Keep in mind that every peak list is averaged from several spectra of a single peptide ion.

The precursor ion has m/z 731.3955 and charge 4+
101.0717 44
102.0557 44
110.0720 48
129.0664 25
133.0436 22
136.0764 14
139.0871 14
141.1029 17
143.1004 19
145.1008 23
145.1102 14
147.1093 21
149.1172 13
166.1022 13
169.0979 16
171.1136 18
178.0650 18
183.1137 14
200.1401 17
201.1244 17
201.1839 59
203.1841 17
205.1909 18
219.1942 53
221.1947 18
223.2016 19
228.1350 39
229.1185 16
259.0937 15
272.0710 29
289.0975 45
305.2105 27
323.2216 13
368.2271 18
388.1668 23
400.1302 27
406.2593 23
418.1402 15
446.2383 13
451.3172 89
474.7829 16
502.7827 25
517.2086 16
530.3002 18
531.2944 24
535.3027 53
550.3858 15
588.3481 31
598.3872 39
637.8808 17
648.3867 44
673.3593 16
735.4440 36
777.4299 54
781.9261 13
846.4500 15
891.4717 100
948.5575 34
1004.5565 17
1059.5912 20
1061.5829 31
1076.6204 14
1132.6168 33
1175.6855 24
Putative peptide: [iTRAQ8plex]-TELENLGAVEC[Carbamidomethyl]QVVQGGVHFK[iTRAQ8plex], 99%
Modified residues: an iTRAQ 8-plex tag on the N-terminus, carbamidomethylation on C11 and an iTRAQ 8-plex tag on K21; Elemental formula: C114[13C]14H208N34[15N]2O39S; Monoisotopic mass: 2921.5531 Da; Matched intensity: 69%; Backbone bonds with an ion: 17 of 20; Species: Escherichia coli; Residues the ladder does not order: C11-Q12, G16-V18
Marked peaks:
imm(Q) 101.0717
imm(E) 102.0557
imm(H) 110.0720
int. GA 129.0664
imm(C(cam)) 133.0436
int. LG 171.1136
int. NL-CO 200.1401
int. VE-CO 201.1244
int. NL 228.1350
int. VE 229.1185
int. C[Carbamidomethyl]Q 289.0975
tag ion 305.2105
y3^2 368.2271
int. C[Carbamidomethyl]QV 388.1668
int. EC[Carbamidomethyl]Q-H2O 400.1302
b1 406.2593
int. EC[Carbamidomethyl]Q 418.1402
y1 451.3172
y6^2 474.7829
int. VEC[Carbamidomethyl]Q 517.2086
y7-NH3^2 530.3002
b2 535.3027
y8^2 588.3481
y2 598.3872
y9^2 637.8808
b3 648.3867
y3 735.4440
b4 777.4299
y11^2 781.9261
y12^2 846.4500
b5 891.4717
y6 948.5575
b6 1004.5565
y7-NH3 1059.5912
b7 1061.5829
y7 1076.6204
b8 1132.6168
y8 1175.6855

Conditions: Species of origin: Escherichia coli. Fragmented by HCD.